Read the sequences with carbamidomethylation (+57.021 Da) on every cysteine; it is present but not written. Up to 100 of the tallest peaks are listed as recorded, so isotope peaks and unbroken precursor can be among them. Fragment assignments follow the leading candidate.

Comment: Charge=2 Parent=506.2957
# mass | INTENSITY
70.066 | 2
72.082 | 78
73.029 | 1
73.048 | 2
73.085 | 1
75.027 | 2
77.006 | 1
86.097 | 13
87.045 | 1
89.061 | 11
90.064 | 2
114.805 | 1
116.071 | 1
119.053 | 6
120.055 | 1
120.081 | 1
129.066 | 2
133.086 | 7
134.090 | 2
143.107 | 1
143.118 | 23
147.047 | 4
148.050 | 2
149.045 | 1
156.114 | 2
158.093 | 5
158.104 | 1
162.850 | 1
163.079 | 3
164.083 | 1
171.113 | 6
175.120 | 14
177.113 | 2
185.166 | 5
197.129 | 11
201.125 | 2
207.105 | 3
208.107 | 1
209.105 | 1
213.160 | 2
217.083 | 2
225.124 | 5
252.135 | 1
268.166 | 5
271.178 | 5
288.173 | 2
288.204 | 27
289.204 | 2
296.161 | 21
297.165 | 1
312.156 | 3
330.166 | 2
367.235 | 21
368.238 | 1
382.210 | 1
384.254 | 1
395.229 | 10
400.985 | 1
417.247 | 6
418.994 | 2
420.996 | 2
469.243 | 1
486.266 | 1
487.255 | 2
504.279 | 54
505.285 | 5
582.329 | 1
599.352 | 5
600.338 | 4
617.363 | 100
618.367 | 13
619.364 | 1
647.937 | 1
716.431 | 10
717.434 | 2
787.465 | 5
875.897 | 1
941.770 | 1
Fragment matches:
72.08 → V immonium
73.09 → V immonium isotope
86.10 → L/I immonium
143.12 → internal AV-CO
158.09 → y1-NH3
171.11 → internal AV
175.12 → y1
185.17 → internal VL-CO
197.13 → a2
201.13 → internal LS
213.16 → internal VL
217.08 → internal SE
225.12 → b2
268.17 → a3
271.18 → y2-NH3
288.20 → y2
289.20 → y2 isotope
296.16 → b3
297.17 → b3 isotope
312.16 → internal LSE-H2O
330.17 → internal LSE
367.24 → a4
368.24 → a4 isotope
395.23 → b4
417.25 → y3
486.27 → y4-H2O
487.26 → y4-NH3
504.28 → y4
505.29 → y4 isotope
599.35 → y5-H2O
600.34 → y5-NH3
617.36 → y5
618.37 → y5 isotope
716.43 → y6
717.43 → y6 isotope
787.47 → y7
Leading candidate: (-17.03)-QIAVLSELR (firm)
PTMs: cyclisation to pyroglutamate on the N-terminus
Calculated monoisotopic mass: 1010.5760 Da
Mass error: +0.8 ppm
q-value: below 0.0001
From protein: Uncharacterized protein (FUG_LOCUS257747, A0A2H3G442)
Protein positions: 127-135
Species: Gibberella zeae
Order not fixed by the main ion series: Q1-I2

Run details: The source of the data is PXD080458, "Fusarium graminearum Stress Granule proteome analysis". Species: Fusarium graminearum. Sample conditions: extract: stress granule-enriched fraction. The enzyme used for digestion was trypsin. Note that the instrument was Q Exactive.